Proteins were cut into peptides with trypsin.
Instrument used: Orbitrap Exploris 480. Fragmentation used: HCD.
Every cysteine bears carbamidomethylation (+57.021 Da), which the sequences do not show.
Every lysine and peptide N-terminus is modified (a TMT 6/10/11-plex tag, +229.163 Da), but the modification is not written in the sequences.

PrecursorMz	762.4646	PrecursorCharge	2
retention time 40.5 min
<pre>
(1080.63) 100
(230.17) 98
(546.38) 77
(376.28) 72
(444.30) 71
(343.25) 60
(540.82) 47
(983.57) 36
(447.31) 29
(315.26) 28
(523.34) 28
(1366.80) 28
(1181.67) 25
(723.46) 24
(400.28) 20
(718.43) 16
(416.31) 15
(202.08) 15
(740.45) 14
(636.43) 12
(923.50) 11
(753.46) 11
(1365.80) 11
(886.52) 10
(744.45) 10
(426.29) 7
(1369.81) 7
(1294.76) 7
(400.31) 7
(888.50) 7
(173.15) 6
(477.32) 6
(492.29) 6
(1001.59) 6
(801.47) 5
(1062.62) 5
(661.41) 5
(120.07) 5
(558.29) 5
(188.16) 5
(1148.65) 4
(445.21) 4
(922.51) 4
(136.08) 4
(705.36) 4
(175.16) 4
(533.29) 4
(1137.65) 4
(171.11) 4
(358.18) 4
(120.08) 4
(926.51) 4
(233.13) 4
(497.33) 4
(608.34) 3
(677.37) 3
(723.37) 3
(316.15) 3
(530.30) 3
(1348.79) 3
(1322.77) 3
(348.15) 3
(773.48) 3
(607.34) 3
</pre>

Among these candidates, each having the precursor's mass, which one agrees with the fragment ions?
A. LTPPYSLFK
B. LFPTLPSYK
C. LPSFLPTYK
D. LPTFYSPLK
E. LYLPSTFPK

A fits best. Matches (b and y ions) = 16 for A, 4 for B, 4 for C, 6 for D and 4 for E.

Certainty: near certain, 99%
Annotation: Imm-F (120.08), Imm-Y (136.08), whole tag (230.17), a1 (315.26), b1 (343.25), int PYS (348.15), int PPY (358.18), y1 (376.28), a2 (416.31), b2-H2O (426.29), b2 (444.30), int PPYS (445.21), y6²⁺ (492.29), y2 (523.34), y7²⁺ (540.82), int PPYSL (558.29), y3 (636.43), int PPYSLF (705.36), y4 (723.46), parent-H2O²⁺ (753.46), a5 (773.48), b5 (801.47), y5 (886.52), b6 (888.50), y6 (983.57), b7 (1001.59), y7-H2O (1062.62), y7 (1080.63), b8 (1148.65), y8 (1181.67)